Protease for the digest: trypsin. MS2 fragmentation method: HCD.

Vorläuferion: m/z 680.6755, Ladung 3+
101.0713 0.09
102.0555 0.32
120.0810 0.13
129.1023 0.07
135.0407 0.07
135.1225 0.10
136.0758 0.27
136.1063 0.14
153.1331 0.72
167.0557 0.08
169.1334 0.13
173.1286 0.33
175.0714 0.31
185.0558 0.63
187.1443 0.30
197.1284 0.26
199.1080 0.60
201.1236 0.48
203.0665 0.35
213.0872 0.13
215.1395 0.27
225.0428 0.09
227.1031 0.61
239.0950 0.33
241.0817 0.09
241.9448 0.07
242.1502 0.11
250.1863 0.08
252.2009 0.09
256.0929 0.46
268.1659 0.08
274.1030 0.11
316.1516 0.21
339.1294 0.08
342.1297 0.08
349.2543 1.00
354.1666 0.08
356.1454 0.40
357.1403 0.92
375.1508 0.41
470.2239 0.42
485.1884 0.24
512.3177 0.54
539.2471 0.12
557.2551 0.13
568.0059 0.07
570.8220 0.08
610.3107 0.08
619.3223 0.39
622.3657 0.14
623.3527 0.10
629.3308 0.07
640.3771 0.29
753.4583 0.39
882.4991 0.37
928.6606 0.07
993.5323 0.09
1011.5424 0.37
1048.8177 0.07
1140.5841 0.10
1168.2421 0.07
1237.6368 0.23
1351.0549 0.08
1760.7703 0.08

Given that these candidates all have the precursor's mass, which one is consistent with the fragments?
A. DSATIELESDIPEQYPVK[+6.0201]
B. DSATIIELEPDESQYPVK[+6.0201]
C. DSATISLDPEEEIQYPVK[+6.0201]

Option C. The counts of b and y ions that match are 8 for A, 8 for B and 14 for C.

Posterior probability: 0.99
Ions assigned: 101.07 immonium Q | 102.06 immonium E | 135.12 y1-H2O | 136.08 immonium Y | 136.11 y1-NH3 | 153.13 y1 | 169.13 internal-PV-CO | 173.13 internal-IS-CO | 175.07 a2 | 185.06 b2-H2O | 187.14 internal-TI-CO | 197.13 internal-PV | 199.11 internal-PE-CO | 201.12 internal-IS | 203.07 b2 | 213.09 internal-DP | 215.14 internal-TI | 227.10 internal-PE | 242.15 internal-IQ | 252.20 y2 | 256.09 b3-H2O | 274.10 b3 | 316.15 internal-SLD | 342.13 internal-DPE | 349.25 y3 | 356.15 internal-PEE | 357.14 b4-H2O | 375.15 b4 | 470.22 b5-H2O | 485.19 internal-PEEE | 512.32 y4 | 557.26 b6-H2O | 610.31 y10-H2O^2 | 619.32 y10^2 | 623.35 y5-NH3 | 640.38 y5 | 753.46 y6 | 882.50 y7 | 993.53 y8-H2O | 1011.54 y8 | 1140.58 y9 | 1237.64 y10